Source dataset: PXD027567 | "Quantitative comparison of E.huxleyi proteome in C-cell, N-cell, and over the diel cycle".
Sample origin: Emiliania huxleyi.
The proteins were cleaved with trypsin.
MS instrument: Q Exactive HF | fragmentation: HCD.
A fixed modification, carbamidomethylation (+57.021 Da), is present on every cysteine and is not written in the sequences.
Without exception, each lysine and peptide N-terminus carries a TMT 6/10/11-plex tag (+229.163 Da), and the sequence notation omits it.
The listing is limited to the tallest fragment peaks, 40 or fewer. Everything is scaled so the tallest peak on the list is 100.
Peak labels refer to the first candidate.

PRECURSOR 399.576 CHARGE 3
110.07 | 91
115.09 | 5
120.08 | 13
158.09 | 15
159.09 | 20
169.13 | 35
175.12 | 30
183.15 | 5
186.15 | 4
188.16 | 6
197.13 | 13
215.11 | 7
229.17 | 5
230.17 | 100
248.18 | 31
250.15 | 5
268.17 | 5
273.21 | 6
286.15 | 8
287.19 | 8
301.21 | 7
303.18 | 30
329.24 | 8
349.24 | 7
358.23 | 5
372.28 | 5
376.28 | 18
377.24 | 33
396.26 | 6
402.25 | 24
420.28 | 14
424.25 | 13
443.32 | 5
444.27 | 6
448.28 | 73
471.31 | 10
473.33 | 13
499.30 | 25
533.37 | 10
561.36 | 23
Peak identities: tag ion 230.17 | imm. H 110.07 | b(2) 448.28 | internal PV-CO 169.13 | b(1) 377.24 | y(1) 175.12 | y(3) 303.18 | y(5) 499.30 | y(4) 402.25 | b(3) 561.36 | y(1)-NH3 158.09 | a(2) 420.28 | imm. F 120.08 | internal PV 197.13 | a(3) 533.37 | y(3)-NH3 286.15 | a(1) 349.24 | y(2)-NH3 215.11 | y(5)++ 250.15 | internal PVA 268.17
Top candidate: FAIHPVAGR - confident
Mods: only the fixed ones | Bonds covered: 7 of 8 | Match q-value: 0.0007 | Measured neutral mass: 1195.706 Da